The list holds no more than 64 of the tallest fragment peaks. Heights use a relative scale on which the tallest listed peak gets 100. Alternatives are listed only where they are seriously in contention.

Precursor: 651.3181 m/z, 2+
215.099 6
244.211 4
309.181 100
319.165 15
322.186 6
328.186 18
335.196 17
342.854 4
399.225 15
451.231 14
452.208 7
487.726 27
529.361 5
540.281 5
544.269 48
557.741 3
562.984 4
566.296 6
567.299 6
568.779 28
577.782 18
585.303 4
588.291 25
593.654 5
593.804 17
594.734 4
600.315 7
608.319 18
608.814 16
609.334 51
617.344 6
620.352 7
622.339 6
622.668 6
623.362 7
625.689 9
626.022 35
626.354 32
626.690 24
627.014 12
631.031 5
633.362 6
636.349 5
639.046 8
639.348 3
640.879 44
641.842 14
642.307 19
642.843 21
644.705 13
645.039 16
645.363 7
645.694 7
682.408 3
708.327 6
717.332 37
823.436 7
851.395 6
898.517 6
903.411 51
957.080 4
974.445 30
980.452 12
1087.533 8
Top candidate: DVLAWEHERF [confident, 99%]
Modified residues: none
Molecular formula: C60H84N16O17
Monoisotopic mass: 1300.6200 Da
Bond coverage: 9 of 9
Precursor neutral mass: 1300.622 Da
Residues the ladder does not order: none
Explained peaks: 215.10 b2, 322.19 y2, 328.19 b3, 399.23 b4, 451.23 y3, 452.21 y6++, 487.73 y7++, 544.27 y8++, 567.30 b5-H2O, 568.78 b9++, 585.30 b5, 588.29 y4, 593.80 y9++, 642.31 precursor-H2O++, 717.33 y5, 851.40 b7, 903.41 y6, 974.45 y7, 980.45 b8, 1087.53 y8

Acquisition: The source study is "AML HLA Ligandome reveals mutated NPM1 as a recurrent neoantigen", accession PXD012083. Sample origin: Homo sapiens. Protease: none. The fragments were produced by CID.